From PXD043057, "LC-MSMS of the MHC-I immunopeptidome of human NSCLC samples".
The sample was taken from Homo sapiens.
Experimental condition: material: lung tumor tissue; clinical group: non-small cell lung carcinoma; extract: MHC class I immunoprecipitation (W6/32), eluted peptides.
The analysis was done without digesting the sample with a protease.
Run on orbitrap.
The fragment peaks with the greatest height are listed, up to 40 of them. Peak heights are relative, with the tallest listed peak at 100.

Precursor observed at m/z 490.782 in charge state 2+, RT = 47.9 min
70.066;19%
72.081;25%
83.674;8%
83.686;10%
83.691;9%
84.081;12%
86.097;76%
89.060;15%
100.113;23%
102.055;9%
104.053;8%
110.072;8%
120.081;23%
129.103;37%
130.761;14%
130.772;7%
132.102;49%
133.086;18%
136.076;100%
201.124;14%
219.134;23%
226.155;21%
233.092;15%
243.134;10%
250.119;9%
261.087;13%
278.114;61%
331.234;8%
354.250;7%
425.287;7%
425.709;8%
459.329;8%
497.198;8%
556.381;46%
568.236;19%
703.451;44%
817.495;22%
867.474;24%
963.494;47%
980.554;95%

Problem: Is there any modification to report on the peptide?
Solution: Negative.

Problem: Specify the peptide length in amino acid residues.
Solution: Residues: 8.

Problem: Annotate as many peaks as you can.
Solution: 70.066: P immonium; 84.081: K-NH3 immonium; 86.097: L/I immonium; 120.081: F immonium; 132.102: y1; 136.076: Y immonium; 226.155: int PK; 250.119: a2; 261.087: b2-NH3; 278.114: b2; 331.234: y3; 354.250: int PKK; 425.287: int PKKA; 459.329: y4; 556.381: y5; 703.451: y6; 817.495: y7; 980.554: p

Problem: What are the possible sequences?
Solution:
1. YNFPKKAL | very strong

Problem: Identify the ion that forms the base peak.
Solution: You are looking at Y immonium at m/z 136.076, which corresponds to the immonium ion of tyrosine.

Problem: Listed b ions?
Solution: b2.